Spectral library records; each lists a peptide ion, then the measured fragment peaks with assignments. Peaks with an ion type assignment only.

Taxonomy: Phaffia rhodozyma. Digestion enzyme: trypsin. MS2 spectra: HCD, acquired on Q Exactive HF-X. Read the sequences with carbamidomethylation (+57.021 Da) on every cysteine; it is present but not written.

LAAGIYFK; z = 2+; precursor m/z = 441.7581
* (120.081 0.29) (imm(F))
* (129.102 0.26) (y(1)-H2O+)
* (130.086 0.15) (y(1)-NH3+)
* (136.076 0.60) (imm(Y))
* (143.081 0.12) (internal AA)
* (147.113 0.26) (y(1)+)
* (157.133 1.00) (a(2)+)
* (185.128 0.68) (b(2)+)
* (200.103 0.08) (internal AAG)
* (242.150 0.27) (internal AGI)
* (285.192 0.11) (a(4)+)
* (294.181 0.49) (y(2)+)
* (313.187 0.09) (b(4)+)
* (334.176 0.09) (internal GIY)
* (405.212 0.10) (internal AGIY)
* (457.243 0.38) (y(3)+)
* (627.350 0.28) (y(5)+)
* (698.387 0.82) (y(6)+)
* (769.423 0.52) (y(7)+)
Confidence: high, 99%

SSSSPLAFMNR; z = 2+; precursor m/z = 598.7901
* (120.081 0.28) (imm(F))
* (147.076 0.27) (a(2)+)
* (157.061 0.18) (b(2)-H2O+)
* (175.071 0.30) (b(2)+)
* (175.119 0.35) (y(1)+)
* (244.093 0.37) (b(3)-H2O+)
* (282.181 0.10) (internal PLA)
* (331.124 0.16) (b(4)-H2O+)
* (420.201 0.14) (y(3)+)
* (424.724 0.29) (y(7)++)
* (567.271 0.39) (y(4)+)
* (638.307 0.71) (y(5)+)
* (751.392 0.25) (y(6)+)
* (848.444 1.00) (y(7)+)
* (935.471 0.15) (y(8)+)
* (1022.507 0.23) (y(9)+)
Confidence: high, 99%

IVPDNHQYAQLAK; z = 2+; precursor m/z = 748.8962
* (110.071 0.07) (imm(H))
* (129.102 0.11) (y(1)-H2O+)
* (130.086 0.06) (y(1)-NH3+)
* (147.113 0.13) (y(1)+)
* (185.165 0.36) (a(2)+)
* (213.087 0.04) (internal PD)
* (213.160 0.10) (b(2)+)
* (218.150 0.16) (y(2)+)
* (224.114 0.03) (internal NH-CO)
* (252.109 0.35) (internal NH)
* (327.129 0.06) (internal PDN)
* (331.234 0.07) (y(3)+)
* (464.185 0.04) (internal PDNH)
* (479.759 0.03) (y(8)++)
* (528.266 0.03) (y(9)-NH3++)
* (530.329 0.05) (y(5)+)
* (536.780 0.13) (y(9)++)
* (592.247 0.07) (internal PDNHQ)
* (594.294 0.05) (y(10)++)
* (633.815 0.06) (y(11)-H2O++)
* (634.309 0.15) (y(11)-NH3++)
* (642.820 1.00) (y(11)++)
* (692.355 0.07) (y(12)++)
* (693.396 0.09) (y(6)+)
* (739.887 0.11) (parent-H2O++)
* (740.381 0.19) (parent-NH3++)
* (755.310 0.05) (internal PDNHQY)
* (804.425 0.03) (y(7)-NH3+)
* (821.451 0.08) (y(7)+)
* (958.510 0.05) (y(8)+)
* (1072.555 0.04) (y(9)+)
* (1284.633 0.20) (y(11)+)
Confidence: high, 99%